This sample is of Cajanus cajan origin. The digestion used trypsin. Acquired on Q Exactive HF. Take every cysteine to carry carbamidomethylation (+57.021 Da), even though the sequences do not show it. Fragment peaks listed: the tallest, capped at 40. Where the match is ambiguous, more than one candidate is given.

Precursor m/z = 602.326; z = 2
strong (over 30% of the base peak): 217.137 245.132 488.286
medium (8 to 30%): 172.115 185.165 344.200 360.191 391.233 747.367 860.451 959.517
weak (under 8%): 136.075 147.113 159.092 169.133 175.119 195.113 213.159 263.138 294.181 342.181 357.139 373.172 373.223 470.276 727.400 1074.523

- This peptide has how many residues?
  It has 11 residues.

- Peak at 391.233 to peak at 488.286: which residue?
  The gap amounts to 97.053; the matching residue is proline (P) at residue mass 97.053.

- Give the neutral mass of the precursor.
  1202.637 Da, where the mass equals 2 times (m/z − 1.00728).

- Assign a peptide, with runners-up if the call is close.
  MLVIGSDPPFK (99%)

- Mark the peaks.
  147.11 y1
185.17 int. LV-28
195.11 int. PP
213.16 int. LV
217.14 a2
245.13 b2
294.18 y2
342.18 int. PPF
344.20 b3
357.14 int. GSDP
373.17 int. IGSD
373.22 y3-18
391.23 y3
470.28 y4-18
488.29 y4
747.37 y7
860.45 y8
959.52 y9

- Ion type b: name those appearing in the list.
  b2 and b3.

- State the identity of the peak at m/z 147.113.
  The signal at m/z 147.113 corresponds to y1, namely the last residue (K), charge 1+.

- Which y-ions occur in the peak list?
  y1, y2, y3, y4, y7, y8 and y9.

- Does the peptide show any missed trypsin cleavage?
  Missed sites: 0.